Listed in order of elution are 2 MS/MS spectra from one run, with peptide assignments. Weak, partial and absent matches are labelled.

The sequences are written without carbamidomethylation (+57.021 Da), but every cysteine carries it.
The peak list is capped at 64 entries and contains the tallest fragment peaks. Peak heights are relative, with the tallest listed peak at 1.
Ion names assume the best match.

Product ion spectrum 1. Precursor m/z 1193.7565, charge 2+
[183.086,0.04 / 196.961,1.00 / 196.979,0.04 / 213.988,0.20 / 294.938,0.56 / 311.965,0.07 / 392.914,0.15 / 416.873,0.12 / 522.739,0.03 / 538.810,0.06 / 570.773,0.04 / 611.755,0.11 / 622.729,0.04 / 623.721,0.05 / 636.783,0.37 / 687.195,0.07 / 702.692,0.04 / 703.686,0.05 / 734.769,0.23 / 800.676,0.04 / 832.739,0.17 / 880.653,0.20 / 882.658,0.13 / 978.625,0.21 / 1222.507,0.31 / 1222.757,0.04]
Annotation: none
Best match: unknown

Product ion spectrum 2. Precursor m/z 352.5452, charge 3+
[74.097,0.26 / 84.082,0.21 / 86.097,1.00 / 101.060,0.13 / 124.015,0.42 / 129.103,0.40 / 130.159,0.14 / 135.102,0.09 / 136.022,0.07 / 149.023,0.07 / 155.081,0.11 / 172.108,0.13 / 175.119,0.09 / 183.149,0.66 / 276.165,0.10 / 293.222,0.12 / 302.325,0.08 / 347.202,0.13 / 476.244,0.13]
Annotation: 175.119 [y(1)], 276.165 [y(2)], 347.202 [y(3)], 476.244 [y(4)], 84.082 [imm. K-NH3], 86.097 [imm. L/I]
Best match: IKPGIAEATR
Match confidence: high, 85%

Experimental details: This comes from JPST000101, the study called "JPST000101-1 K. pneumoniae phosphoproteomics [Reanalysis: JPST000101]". Organism of origin: Klebsiella pneumoniae. Phosphoproteomics of bacteria using a phosphopeptide enrichment protocol designed to identify over 1000 phosphopeptides from a single bacterial sample, used to define serine/threonine phosphorylation motifs. Sample details: extract: phosphopeptide enrichment. The digest was prepared with trypsin. Spectrometer: TripleTOF 5600.